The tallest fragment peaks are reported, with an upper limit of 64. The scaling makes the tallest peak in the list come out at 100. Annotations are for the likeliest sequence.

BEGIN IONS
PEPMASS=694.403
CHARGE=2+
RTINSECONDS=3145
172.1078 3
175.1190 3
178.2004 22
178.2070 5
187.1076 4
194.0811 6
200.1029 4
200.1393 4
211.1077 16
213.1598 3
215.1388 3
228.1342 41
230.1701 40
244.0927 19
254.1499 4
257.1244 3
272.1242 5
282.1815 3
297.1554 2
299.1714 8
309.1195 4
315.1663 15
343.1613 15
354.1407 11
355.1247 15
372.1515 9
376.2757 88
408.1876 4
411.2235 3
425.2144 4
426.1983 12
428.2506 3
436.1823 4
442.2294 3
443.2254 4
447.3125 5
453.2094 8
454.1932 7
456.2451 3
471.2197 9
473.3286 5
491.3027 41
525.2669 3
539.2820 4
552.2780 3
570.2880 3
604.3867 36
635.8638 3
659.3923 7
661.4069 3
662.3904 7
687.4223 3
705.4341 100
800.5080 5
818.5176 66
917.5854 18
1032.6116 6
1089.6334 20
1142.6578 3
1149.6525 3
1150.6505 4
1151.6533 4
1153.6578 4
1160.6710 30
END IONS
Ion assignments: 376.2757 y1 +K(+229.16); 491.3027 y2 +D; 604.3867 y3 +I; 705.4341 y4 +T; 818.5176 y5 +I; 917.5854 y6 +V; 1032.6116 y7 +D; 1089.6334 y8 +G; 1160.6710 y9 +A; 228.1342 b2 +VQ; 299.1714 b3 +A; 471.2197 b5 +GD; 570.2880 b6 +V; 687.4223 y4-H2O; 800.5080 y5-H2O; 1142.6578 y9-H2O; 635.8638 y10-H2O(2+); 211.1077 b2-NH3; 453.2094 b5-H2O; 454.1932 b5-NH3; 552.2780 b6-H2O; 200.1393 a2; 443.2254 a5; 172.1078 QA-CO internal; 200.1029 QA internal; 213.1598 VI internal; 215.1388 IT internal; 244.0927 AGD internal; 257.1244 QAG internal; 272.1242 GDV internal; 343.1613 AGDV internal; 372.1515 QAGD internal; 230.1701 intact tag
Proposed peptide: VQAGDVITIDK(+229.16)
Probability: 0.99
Mods: a TMT 6/10/11-plex tag on K11 | Elemental formula: C58[13C]4H107N14[15N]O20 | Calculated mass: 1386.7921 Da | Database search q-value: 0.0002 | Stretches of unproven order: V1-Q2

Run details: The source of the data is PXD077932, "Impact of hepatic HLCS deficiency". Taxon: Mus musculus. The protease here was trypsin. Measured on Orbitrap Fusion Lumos (HCD).